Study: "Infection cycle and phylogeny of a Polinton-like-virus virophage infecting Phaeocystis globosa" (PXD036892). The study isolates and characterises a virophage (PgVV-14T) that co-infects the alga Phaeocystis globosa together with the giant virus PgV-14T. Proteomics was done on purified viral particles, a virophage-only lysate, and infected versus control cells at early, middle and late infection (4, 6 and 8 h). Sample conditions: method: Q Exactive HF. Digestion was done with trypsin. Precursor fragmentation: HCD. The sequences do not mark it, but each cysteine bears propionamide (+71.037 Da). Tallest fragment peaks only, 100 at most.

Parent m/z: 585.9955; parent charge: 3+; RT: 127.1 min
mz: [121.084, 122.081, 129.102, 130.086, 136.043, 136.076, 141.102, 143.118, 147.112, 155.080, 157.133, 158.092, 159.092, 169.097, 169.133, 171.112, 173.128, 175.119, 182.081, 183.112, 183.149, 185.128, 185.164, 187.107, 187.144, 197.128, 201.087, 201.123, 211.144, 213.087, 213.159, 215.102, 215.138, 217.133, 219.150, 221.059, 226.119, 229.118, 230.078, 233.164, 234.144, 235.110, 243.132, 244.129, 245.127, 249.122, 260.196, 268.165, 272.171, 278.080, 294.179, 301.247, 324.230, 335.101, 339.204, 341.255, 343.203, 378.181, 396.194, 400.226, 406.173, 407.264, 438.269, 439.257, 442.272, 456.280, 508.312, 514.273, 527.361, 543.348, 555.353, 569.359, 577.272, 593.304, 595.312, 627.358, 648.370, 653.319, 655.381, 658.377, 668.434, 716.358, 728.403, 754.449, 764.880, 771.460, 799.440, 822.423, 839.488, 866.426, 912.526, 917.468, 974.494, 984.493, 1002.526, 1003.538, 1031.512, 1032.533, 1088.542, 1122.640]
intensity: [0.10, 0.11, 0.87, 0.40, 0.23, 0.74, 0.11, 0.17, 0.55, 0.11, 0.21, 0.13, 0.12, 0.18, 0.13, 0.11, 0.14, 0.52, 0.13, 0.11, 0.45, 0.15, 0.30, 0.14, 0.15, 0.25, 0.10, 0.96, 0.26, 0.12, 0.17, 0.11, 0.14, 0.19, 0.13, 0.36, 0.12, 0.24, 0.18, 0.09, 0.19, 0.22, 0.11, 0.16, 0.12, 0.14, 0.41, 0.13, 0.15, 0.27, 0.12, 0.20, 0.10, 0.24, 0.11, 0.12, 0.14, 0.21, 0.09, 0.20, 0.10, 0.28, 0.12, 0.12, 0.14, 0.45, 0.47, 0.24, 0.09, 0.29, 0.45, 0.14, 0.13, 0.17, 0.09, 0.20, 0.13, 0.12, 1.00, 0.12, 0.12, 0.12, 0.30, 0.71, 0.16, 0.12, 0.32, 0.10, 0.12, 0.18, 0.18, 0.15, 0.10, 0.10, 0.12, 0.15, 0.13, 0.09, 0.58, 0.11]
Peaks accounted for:
147.112 → y1+
260.196 → y2+
407.264 → y3+
508.312 → y4+
655.381 → y5+
754.449 → y6+
974.494 → y8+
1031.512 → y9+
1088.542 → y10+
215.102 → b2+
456.280 → b4+
555.353 → b5+
668.434 → b6+
1002.526 → b10+
129.102 → y1-H2O+
130.086 → y1-NH3+
438.269 → b4-H2O+
439.257 → b4-NH3+
187.107 → a2+
278.080 → internal GGM(+31.99)
335.101 → internal GGGM(+31.99)
341.255 → internal KIV
378.181 → internal FTF-H2O
396.194 → internal FTF
1003.538 → b10+ 13C
Candidates:
* VDKIVIGGGM(+31.99)VFTFLK 90%
PTMs: dioxidation on M10; Precursor mass error: +0.3 ppm; Residues the ladder does not order: V1-D2, K3-I4, G9-M10